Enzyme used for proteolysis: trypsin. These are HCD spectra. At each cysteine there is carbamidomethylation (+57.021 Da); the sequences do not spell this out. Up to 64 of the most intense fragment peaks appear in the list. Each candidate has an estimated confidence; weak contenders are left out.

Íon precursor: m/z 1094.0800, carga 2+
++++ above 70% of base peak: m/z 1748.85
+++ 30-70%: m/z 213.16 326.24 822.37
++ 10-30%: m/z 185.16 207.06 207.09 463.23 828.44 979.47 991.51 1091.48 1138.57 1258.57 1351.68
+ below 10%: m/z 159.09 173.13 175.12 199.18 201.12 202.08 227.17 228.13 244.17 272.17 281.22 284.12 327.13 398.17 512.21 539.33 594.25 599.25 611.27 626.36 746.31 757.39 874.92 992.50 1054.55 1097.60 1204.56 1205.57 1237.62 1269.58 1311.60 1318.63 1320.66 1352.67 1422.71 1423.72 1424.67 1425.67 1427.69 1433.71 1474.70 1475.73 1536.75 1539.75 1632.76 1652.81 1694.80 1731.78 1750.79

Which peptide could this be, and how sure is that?
VLLIPDNANVFYAMSPVAPR
Confidence: 99%
Next best: none found

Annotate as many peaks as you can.
y1 175.12
y2 272.17
y5 539.33
y6 626.36
y7 757.39
y8 828.44
y9 991.51
y10 1138.57
y11 1237.62
y12 1351.68
y13 1422.71
y14 1536.75
y16 1748.85
y16 2+ 874.92
b2 213.16
b3 326.24
a2 185.16
int. LL-CO 199.18
int. LL 227.17
int. PDN 327.13
int. PDNA 398.17
int. PDNAN 512.21
int. PDNANV 611.27
y13 isotope 1423.72

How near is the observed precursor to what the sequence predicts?
Using the theoretical m/z of 1094.0852, one obtains an error of -4.7 ppm.